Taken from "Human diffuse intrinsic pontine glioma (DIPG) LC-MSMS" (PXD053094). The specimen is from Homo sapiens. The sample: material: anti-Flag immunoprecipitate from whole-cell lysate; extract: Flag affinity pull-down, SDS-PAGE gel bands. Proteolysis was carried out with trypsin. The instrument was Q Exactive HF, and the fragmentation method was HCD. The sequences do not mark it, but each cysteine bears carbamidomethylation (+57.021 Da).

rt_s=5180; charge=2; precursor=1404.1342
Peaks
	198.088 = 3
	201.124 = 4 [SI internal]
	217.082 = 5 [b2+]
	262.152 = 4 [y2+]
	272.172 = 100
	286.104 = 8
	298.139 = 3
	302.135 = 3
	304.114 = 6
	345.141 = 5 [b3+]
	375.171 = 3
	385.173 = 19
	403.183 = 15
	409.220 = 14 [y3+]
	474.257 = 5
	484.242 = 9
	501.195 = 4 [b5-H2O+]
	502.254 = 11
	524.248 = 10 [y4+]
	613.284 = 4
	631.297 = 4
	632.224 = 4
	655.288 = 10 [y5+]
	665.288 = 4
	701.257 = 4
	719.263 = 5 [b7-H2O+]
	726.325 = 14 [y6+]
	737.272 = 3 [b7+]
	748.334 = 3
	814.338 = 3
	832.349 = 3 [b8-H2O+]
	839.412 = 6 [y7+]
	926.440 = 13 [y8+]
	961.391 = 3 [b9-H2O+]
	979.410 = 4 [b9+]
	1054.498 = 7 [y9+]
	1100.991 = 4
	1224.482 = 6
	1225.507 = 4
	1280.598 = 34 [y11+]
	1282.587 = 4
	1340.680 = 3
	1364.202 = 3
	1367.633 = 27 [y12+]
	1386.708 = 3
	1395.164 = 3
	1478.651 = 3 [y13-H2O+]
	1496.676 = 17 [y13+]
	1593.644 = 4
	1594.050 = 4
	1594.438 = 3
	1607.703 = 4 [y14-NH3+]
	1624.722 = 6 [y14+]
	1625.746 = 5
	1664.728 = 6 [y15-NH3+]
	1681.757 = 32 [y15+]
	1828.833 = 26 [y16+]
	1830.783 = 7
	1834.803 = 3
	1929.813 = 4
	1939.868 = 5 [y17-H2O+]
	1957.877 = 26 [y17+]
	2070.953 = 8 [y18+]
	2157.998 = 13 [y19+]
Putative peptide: SEQSSMSIEFGQESPEQSLAMDFSR - high
Mods: none; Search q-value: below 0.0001; Source protein: Microtubule-associated protein 1B (MAP1B, P46821); Residues: 1640-1664; Precursor neutral mass: 2806.254 Da